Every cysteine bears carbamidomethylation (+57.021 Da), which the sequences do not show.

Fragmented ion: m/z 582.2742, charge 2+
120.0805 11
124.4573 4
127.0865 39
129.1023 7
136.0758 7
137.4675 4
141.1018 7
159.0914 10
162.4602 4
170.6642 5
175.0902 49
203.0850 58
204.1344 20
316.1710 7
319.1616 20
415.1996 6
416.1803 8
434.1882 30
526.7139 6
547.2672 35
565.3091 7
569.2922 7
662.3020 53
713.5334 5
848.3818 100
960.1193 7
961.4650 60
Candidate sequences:
1) AMLWDLN(deam)DGK | 99%
Modifications: deamidation on N7
Elemental formula: C51H78N12O17S
Explained intensity: 80%
Protein: Small ribosomal subunit protein RACK1 (LOC118272196, A0A2H1WAA4)
Residues: 216-225
Organism: Spodoptera frugiperda
Neutral mass: 1162.534 Da
Residues the ladder does not order: A1-M2, G9-K10
Peak annotations: y(2) 204.1344 | y(3) 319.1616 | y(4) 434.1882 | y(5) 547.2672 | y(6) 662.3020 | y(7) 848.3818 | y(8) 961.4650 | b(2) 203.0850 | b(3) 316.1710 | y(1)-H2O 129.1023 | y(4)-H2O 416.1803 | a(2) 175.0902 | int LWD 415.1996 | imm. W 159.0914

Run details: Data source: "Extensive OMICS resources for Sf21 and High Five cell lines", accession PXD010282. The study's record names Spodoptera frugiperda and Trichoplusia ni. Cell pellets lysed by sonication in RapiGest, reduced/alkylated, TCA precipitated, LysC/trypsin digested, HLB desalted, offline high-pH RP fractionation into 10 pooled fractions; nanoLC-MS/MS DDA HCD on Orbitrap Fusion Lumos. Experimental condition: strain: High Five; material: cells; extract: tryptic peptides, high pH reversed-phase prefractionated; method: MaxQuant Andromeda peak list, HCD FTMS. The protease used was trypsin. These are deconvoluted peaks, so an ion of higher charge, the precursor included, can appear at its 1+ m/z.